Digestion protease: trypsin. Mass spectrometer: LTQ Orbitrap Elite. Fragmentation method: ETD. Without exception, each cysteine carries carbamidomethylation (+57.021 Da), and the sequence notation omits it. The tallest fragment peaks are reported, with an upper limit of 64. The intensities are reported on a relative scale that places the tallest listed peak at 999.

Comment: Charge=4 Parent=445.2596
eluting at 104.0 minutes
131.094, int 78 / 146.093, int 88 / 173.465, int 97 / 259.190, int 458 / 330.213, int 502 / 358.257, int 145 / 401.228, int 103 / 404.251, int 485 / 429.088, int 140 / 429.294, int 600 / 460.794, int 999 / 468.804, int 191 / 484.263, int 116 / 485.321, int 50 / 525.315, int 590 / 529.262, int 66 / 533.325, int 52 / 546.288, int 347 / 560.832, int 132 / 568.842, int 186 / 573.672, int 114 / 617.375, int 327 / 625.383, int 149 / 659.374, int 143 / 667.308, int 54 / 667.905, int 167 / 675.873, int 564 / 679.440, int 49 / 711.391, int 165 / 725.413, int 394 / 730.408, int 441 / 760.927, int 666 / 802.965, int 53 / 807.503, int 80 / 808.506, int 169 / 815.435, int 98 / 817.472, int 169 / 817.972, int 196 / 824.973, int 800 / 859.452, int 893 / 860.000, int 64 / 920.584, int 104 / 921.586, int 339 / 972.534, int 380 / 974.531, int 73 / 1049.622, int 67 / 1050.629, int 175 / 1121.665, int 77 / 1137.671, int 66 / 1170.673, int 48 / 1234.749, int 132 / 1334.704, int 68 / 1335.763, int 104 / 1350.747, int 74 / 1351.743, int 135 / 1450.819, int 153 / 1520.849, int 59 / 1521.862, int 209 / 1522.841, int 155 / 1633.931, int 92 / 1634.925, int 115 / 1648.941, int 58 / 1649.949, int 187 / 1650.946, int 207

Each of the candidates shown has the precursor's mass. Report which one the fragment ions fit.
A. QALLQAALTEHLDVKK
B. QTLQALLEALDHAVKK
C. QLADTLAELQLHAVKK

Answer: C

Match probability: 0.99
Assignments: 460.794 z8++, 859.452 c8, 824.973 c15++, 760.927 c14++, 429.294 z4, 525.315 z9++, 675.873 c12++, 330.213 c3, 404.251 z7++, 259.190 z2, 730.408 c7, 725.413 z13++, 972.534 c9, 546.288 c5, 921.586 z8+H, 617.375 z11++, 1521.862 z14+H, 1650.946 y15 isotope, 817.972 z15++ isotope, 1649.949 y15, 1050.629 z9+H, 817.472 z15++, 808.506 z7+H, 667.905 z12++, 711.391 c13++, 1450.819 z13+H, 358.257 z3, 659.374 c6, 1234.749 z11+H, 560.832 z10++, 1634.925 z15 isotope, 920.584 z8, 1633.931 z15, 146.093 c1, 807.503 z7, 131.094 z1, 1121.665 z10+H, 1350.747 c12, 1049.622 z9, 1520.849 c14, 1648.941 c15, 679.440 z6